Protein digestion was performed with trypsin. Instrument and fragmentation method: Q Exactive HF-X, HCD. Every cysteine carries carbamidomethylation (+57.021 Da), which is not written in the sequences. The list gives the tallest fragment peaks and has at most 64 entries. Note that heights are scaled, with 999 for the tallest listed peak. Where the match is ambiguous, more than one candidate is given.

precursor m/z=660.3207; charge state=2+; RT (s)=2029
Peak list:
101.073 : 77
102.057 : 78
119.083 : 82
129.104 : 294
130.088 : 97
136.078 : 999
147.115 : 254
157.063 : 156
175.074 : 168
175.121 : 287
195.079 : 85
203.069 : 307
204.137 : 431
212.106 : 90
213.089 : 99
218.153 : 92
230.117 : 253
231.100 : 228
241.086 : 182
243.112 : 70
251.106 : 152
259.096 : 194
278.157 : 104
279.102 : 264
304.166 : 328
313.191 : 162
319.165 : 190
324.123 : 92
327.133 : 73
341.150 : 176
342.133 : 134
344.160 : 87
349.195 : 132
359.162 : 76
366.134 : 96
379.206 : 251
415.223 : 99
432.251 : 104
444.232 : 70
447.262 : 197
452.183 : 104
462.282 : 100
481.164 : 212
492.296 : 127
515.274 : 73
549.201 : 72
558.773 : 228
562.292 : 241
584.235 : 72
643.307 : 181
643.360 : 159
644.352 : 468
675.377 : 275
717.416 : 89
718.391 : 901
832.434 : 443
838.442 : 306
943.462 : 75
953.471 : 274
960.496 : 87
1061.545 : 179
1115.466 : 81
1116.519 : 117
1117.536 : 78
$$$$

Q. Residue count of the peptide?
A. A total of 11 residues.

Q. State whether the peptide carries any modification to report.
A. The answer is no.

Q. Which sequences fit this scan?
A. EETQNPELTMK, 99%

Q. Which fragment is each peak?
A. 147.12 -> y1 +K | 278.16 -> y2 +M | 379.21 -> y3 +T | 492.30 -> y4 +L | 718.39 -> y6 +PE | 832.43 -> y7 +N | 960.50 -> y8 +Q | 1061.55 -> y9 +T | 259.10 -> b2 +EE | 129.10 -> y1-H2O | 130.09 -> y1-NH3 | 943.46 -> y8-NH3 | 241.09 -> b2-H2O | 342.13 -> b3-H2O | 584.24 -> b5-H2O | 102.06 -> a1 | 231.10 -> a2 | 341.15 -> int(NPE) | 344.16 -> int(TQN) | 359.16 -> int(ETQ) | 101.07 -> immonium Q
Likely co-fragmented peptide: SDYDYLDKDGK/2 at m/z 659.80, with 203.07 -> b2 | 204.14 -> y2 | 319.17 -> y3 | 366.13 -> b3 | 447.26 -> y4 | 481.16 -> b4 | 562.29 -> y5 | 675.38 -> y6 | 838.44 -> y7 | 953.47 -> y8 | 1115.47 -> b9